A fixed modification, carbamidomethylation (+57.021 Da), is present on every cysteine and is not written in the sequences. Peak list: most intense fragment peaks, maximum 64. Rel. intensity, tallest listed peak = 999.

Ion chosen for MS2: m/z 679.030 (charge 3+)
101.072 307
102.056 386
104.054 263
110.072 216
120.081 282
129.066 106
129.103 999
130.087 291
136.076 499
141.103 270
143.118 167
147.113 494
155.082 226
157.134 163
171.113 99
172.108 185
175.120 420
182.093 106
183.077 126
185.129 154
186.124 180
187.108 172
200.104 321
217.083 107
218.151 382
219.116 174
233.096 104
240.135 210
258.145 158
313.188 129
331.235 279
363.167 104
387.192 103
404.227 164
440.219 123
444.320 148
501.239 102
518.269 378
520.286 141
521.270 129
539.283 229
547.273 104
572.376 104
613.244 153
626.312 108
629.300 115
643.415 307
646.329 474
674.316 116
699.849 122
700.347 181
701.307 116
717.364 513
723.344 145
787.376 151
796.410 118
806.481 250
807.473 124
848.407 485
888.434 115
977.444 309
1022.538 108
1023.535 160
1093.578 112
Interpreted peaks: a(1) at 101.072; Imm-E at 102.056; y(1)-H2O at 129.103; y(1)-NH3 at 130.087; Imm-Y at 136.076; y(1) at 147.113; a(2) at 172.108; b(2)-H2O at 182.093; b(2)-NH3 at 183.077; b(2) at 200.104; y(2) at 218.151; internal AQI at 313.188; y(3) at 331.235; internal YAQ at 363.167; b(4)-NH3 at 440.219; y(4) at 444.320; b(5)-NH3 at 539.283; y(5) at 572.376; y(6) at 643.415; b(13)-H2O++ at 723.344; b(14)-H2O++ at 787.376; b(7)-NH3 at 796.410; y(7) at 806.481; y(9) at 1022.538; y(10) at 1093.578
What it could be:
1. QAEKVKEEASEYAQILAK (99%)
Theoretical neutral mass: 2034.0633 Da
Bonds covered: 10 of 17
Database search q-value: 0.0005
Protein's organism: Neurospora crassa
Neutral mass: 2034.068 Da

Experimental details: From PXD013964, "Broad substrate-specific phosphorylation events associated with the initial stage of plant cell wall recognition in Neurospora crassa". The sample was sourced from Neurospora crassa. Recorded for this sample: strain: FGSC 2489; genotype: wild type; medium: Vogel's salts, pre-grown on 2% sucrose; treatment: D-xylose; dose: 2 mM; time: 2 minute. Protein cleavage by trypsin. What were the spectra measured on? Q Exactive.